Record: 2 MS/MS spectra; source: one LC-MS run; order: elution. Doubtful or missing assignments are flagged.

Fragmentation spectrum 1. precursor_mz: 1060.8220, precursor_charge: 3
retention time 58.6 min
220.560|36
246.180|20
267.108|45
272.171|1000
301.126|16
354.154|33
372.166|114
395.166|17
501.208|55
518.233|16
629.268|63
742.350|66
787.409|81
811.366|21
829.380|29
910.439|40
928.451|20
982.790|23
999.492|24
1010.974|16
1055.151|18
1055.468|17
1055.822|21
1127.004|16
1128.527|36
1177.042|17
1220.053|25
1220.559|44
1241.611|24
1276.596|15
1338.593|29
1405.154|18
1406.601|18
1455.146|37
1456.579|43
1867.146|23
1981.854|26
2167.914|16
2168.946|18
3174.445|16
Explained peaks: 272.171 y2; 372.166 b3; 742.350 b6; 629.268 b5; 501.208 b4; 267.108 int. HE; 1220.559 y22++ 13C; 910.439 b8-H2O; 1455.146 b26++; 1128.527 b10; 354.154 b3-H2O; 829.380 b7; 1220.053 y22++; 999.492 b9; 1241.611 b11; 982.790 y26+++; 811.366 b7-H2O; 928.451 b8; 1405.154 y25++; 1055.151 parent-NH3+++; 395.166 int. HEQ; 1127.004 y20++; 1276.596 y23++
Candidate: AYHEQLSVAEITNACFEPANQM[+15.9949]VKCDPR
ID confidence: 90%

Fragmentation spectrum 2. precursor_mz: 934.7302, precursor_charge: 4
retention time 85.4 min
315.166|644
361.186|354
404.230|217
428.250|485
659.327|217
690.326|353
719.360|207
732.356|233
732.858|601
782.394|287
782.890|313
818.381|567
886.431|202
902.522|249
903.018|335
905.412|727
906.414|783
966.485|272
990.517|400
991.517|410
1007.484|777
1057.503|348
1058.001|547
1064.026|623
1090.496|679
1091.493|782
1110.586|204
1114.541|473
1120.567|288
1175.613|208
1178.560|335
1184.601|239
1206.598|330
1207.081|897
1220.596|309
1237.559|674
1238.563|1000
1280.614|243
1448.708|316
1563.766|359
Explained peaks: 1007.484 y17++; 315.166 b3; 1064.026 y18++; 428.250 b4; 1120.567 y19++; 1184.601 y20++
Candidate: NSLLIAPMPTASTAQILGNNESIEPYTSNIYTRR
ID confidence: 60%
Other contenders: other, 40%

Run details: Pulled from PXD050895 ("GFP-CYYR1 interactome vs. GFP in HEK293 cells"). Organism: Homo sapiens. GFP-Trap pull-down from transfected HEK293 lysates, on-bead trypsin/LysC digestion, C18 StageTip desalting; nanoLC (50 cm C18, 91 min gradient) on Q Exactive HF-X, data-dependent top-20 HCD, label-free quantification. Conditions of this sample: strain: HEK293; material: cell lysate; extract: GFP-Trap affinity pull-down. The enzyme used for digestion was trypsin. The peptide ions were fragmented by HCD; the mass spectrometer was Q Exactive HF-X.